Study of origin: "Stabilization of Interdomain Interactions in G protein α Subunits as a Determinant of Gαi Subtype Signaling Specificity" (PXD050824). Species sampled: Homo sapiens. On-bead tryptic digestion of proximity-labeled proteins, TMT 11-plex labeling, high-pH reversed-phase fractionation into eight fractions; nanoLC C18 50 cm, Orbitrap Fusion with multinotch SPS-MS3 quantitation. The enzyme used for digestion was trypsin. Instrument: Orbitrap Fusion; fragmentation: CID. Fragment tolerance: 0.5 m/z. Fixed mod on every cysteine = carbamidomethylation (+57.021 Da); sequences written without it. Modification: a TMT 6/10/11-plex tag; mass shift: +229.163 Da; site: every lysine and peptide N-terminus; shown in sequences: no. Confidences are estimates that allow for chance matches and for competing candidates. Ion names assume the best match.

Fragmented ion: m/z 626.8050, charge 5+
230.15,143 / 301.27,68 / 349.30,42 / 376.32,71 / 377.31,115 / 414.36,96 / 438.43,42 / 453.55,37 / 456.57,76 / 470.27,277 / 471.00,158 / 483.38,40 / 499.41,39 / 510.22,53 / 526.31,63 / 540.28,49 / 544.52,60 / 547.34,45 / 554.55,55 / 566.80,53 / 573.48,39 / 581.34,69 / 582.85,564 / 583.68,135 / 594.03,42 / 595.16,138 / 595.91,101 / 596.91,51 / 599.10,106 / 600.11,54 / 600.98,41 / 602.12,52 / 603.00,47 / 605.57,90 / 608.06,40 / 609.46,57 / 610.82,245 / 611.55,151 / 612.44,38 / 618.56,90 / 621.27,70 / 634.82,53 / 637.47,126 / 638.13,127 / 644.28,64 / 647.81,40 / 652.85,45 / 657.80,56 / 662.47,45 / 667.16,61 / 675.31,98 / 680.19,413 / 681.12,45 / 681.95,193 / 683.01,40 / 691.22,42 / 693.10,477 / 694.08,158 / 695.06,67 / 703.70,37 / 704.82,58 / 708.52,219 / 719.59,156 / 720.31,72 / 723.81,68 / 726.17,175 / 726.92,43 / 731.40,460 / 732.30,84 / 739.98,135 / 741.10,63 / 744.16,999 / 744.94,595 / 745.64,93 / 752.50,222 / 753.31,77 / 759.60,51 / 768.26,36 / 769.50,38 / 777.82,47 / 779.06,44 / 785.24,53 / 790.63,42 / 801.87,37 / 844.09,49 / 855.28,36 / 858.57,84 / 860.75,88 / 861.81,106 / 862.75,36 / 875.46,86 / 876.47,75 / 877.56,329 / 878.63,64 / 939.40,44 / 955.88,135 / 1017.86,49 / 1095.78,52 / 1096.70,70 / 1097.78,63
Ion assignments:
- 301.27: b(1)
- 414.36: b(2)
- 470.27: b(5)^2
- 483.38: a(3)
- 610.82: b(8)^2
- 637.47: y(16)^3
- 675.31: y(17)^3
- 681.95: b(14)^3
- 693.10: y(13)^2
- 719.59: b(15)^3
- 731.40: y(19)^3
- 858.57: y(8)-NH3
- 875.46: y(8)
- 955.88: y(16)^2
Best match: ALPAKPALPAKPSLLVPVGPRPPR (99%)
Elemental formula: C139[13C]12H256N35[15N]3O32; Calculated monoisotopic mass: 3128.9887 Da; Mass error: -0.0 ppm; Source protein: 182 kDa tankyrase-1-binding protein (TNKS1BP1, Q9C0C2); Position in protein: 46-69; Protein's organism: Homo sapiens; Order not shown by the fragments: P3-K5, P6-A7, P9-K11, P12-L14, P17-R24